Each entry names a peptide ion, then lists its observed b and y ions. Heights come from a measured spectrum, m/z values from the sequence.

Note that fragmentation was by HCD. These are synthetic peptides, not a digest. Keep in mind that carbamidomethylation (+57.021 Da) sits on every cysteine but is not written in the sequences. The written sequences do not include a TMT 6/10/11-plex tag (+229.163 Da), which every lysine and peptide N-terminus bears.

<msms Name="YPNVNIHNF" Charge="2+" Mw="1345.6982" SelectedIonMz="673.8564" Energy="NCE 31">
<peak_mz>166.086 280.129 393.234 417.188 490.286 530.272 534.295 591.317 604.329 703.398 817.441 930.525 954.479 1067.583</peak_mz>
<relInt>20 30 190 230 10 20 240 230 190 210 999 909 60 50</relInt>
<ion>"y1" "y2" "b1" "y3" "b2" "y4" "b7 2+" "b8 2+" "b3" "b4" "b5" "b6" "y8" "b7"</ion>
</msms>

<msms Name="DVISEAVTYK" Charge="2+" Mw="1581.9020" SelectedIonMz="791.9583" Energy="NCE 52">
<peak_mz>345.197 376.276 444.266 539.339 557.350 640.387 644.382 773.424 844.461</peak_mz>
<relInt>999 90 290 30 130 20 80 70 20</relInt>
<ion>"b1" "y1" "b2" "y2" "b3" "y3" "b4" "b5" "b6"</ion>
</msms>

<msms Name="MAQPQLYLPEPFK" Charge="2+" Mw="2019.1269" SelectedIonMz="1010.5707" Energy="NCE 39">
<peak_mz>361.211 376.276 432.248 523.344 560.306 620.397 657.359 749.440 785.418 846.492 898.502 959.576 1061.565 1122.640 1174.649 1235.724 1363.782 1400.745 1460.835</peak_mz>
<relInt>340 350 529 50 909 999 30 50 270 799 270 140 260 70 140 30 10 30 70</relInt>
<ion>"b1" "y1" "b2" "y2" "b3" "y3" "b4" "y4" "b5" "y5" "b6" "y6" "b7" "y7" "b8" "y8" "y9" "b10" "y10"</ion>
</msms>

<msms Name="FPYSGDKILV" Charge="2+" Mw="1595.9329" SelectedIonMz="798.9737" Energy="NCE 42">
<peak_mz>231.170 377.239 474.291 627.350 637.355 683.892 701.512 724.387 816.539 873.561 896.435 960.593 1123.656 1220.709</peak_mz>
<relInt>230 999 80 190 110 90 340 100 80 110 360 160 90 290</relInt>
<ion>"y2" "b1" "b2" "b7 2+" "b3" "b8 2+" "y4" "b4" "y5" "y6" "b6" "y7" "y8" "y9"</ion>
</msms>